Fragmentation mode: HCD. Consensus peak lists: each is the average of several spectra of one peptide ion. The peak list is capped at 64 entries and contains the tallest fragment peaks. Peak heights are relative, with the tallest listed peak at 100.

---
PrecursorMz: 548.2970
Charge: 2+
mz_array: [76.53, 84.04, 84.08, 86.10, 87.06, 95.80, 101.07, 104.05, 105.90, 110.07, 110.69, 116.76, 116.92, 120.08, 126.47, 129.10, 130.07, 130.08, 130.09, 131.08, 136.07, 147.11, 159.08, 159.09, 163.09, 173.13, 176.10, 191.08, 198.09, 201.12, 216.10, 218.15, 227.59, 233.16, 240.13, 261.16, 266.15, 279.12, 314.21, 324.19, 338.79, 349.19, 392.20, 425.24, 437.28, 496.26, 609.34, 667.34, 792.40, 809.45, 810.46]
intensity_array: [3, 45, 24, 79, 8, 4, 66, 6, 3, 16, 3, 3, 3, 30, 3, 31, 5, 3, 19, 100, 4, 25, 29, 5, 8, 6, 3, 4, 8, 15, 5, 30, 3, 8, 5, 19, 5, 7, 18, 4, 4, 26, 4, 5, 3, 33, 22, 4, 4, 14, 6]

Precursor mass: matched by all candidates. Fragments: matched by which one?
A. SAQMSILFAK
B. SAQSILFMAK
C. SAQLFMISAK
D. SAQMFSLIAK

Chosen: B (SAQSILFMAK).

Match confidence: very strong
Fragment ions:
  84.04 Q-NH3 immonium
  84.08 K-NH3 immonium
  86.10 L/I immonium
  101.07 Q immonium
  104.05 M immonium
  120.08 F immonium
  129.10 y1-H2O
  130.09 y1-NH3
  131.08 a2
  147.11 y1
  159.08 b2
  198.09 QS-H2O internal
  201.12 y2-NH3
  216.10 QS internal
  218.15 y2
  233.16 LF-CO internal
  261.16 LF internal
  279.12 FM internal
  314.21 SIL internal
  349.19 y3
  392.20 LFM internal
  496.26 y4
  609.34 y5
  809.45 y7
  810.46 y7+i